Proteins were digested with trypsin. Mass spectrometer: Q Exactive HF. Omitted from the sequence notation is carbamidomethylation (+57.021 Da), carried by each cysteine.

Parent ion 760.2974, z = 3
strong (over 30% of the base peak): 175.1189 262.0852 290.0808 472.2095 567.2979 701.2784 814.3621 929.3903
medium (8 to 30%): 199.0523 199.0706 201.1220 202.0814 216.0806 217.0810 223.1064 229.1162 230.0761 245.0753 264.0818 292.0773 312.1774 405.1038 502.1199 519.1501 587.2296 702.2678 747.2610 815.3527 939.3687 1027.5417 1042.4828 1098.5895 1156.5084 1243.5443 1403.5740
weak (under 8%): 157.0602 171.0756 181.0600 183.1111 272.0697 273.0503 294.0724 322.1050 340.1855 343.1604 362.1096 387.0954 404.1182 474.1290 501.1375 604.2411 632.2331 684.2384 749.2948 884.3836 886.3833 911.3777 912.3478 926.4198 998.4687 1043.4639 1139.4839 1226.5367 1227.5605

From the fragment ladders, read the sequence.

From precursor m/z 760.2974 and charge 3+, the neutral mass comes to 2277.870 Da.

In the y series, reading runs from the C-terminus and begins at water plus a proton (19.018):
y1 175.1189: +156.1011 = R
y2 312.1774: +137.0585 = H
y3 472.2095: +160.0321 = C(+57.02)
y4 587.2296: +115.0201 = D
y5 701.2784: +114.0488 = N
y6 814.3621: +113.0837 = L/I
y7 929.3903: +115.0282 = D
y8 1042.4828: +113.0925 = L/I
y9 1156.5084: +114.0256 = N
y10 1243.5443: +87.0359 = S
y11 1403.5740: +160.0297 = C(+57.02)
From the final y ion to the full peptide (MH+): 875.30 = unidentified residues

Series: b; read from: N-terminus; start: a proton (1.007):
b2 290.0808: +289.0735 = possibly C(+57.02) + E (order not shown)
b3 404.1182: +114.0374 = N
b4 519.1501: +115.0319 = D
b5 632.2331: +113.0830 = L/I
b6 747.2610: +115.0279 = D

From b 747.2610, y 1403.5740 and the neutral mass: 129.05 = E

So far the sequence reads {289.0735}NDLDECSNLDLNDCHR, with masses in place of the unread parts. L is written for L/I.

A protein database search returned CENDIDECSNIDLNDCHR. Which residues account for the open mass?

Gap 289.0735 -> C[Carbamidomethyl]E (289.073)
Its calculated mass is 2277.868 Da, and the precursor gives 2277.870.

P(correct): 99%
Explained peaks: 175.1189: y1; 312.1774: y2; 472.2095: y3; 587.2296: y4; 701.2784: y5; 814.3621: y6; 929.3903: y7; 1042.4828: y8; 1156.5084: y9; 1243.5443: y10; 1403.5740: y11; 290.0808: b2; 404.1182: b3; 519.1501: b4; 632.2331: b5; 747.2610: b6; 911.3777: y7-H2O; 1139.4839: y9-NH3; 272.0697: b2-H2O; 387.0954: b3-NH3; 501.1375: b4-H2O; 502.1199: b4-NH3; 262.0852: a2; 604.2411: a5; 201.1220: int. DI-CO; 202.0814: int. SN; 217.0810: int. DE-CO; 229.1162: int. DI; 230.0761: int. ND; 245.0753: int. DE; 343.1604: int. NDI; 362.1096: int. CSN; 405.1038: int. DEC